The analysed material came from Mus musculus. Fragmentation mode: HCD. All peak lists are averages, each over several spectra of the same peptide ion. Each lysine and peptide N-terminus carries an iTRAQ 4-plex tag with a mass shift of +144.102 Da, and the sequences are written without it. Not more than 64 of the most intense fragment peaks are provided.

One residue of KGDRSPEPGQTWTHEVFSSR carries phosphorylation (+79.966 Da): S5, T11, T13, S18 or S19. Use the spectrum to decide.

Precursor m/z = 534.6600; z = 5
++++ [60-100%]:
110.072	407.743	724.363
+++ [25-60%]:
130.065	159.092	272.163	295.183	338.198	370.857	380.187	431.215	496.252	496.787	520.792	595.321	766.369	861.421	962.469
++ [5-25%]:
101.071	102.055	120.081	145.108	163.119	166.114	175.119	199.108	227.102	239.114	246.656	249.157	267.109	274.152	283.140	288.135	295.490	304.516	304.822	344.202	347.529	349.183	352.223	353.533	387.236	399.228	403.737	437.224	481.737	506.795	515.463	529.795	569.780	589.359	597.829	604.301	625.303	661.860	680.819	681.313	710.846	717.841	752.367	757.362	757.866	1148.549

The signal assigned to b7^3+ at 380.187, b7^2+ at 569.780 and y13^2+ at 766.369 is compatible with S5 and not with T11. Localization to S5 is in line with b7^3+ at 380.187, y13^2+ at 766.369 and y8 at 962.469; localization to T13 is not. The ions b7^3+ at 380.187, y5 at 595.321 and y6 at 724.363 fit S5 and not S18. It sits on S5: KGDRS[Phospho]PEPGQTWTHEVFSSR.

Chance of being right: 0.99
Explained peaks: {"y1": 175.119, "y3": 349.183, "y4": 496.252, "y5": 595.321, "y6": 724.363, "y7": 861.421, "y7^2+": 431.215, "y8": 962.469, "y8^2+": 481.737, "y9": 1148.549, "y10^2+": 625.303, "y12^2+": 717.841, "y13^2+": 766.369, "b3": 589.359, "b3^2+": 295.183, "b4^3+": 249.157, "b5^3+": 304.822, "b7^2+": 569.780, "b7^3+": 380.187, "b10^2+": 710.846, "y11-NH3^2+": 680.819, "y13-H2O^2+": 757.362, "b5-H3PO4^2+": 407.743, "b7-H3PO4^2+": 520.792, "b9-H3PO4^2+": 597.829, "b10-H3PO4^2+": 661.860, "b11-H2O^2+": 752.367, "int(PE-CO)": 199.108, "int(PE)": 227.102, "int(TH)": 239.114, "int(HE)": 267.109, "int(PGQ)": 283.140, "int(TW)": 288.135, "Imm-Q": 101.071, "Imm-E": 102.055, "Imm-H": 110.072, "Imm-F": 120.081, "Imm-W": 159.092, "tag ion": 145.108, "y11-NH3^2+ isotope": 681.313, "y13-H2O^2+ isotope": 757.866}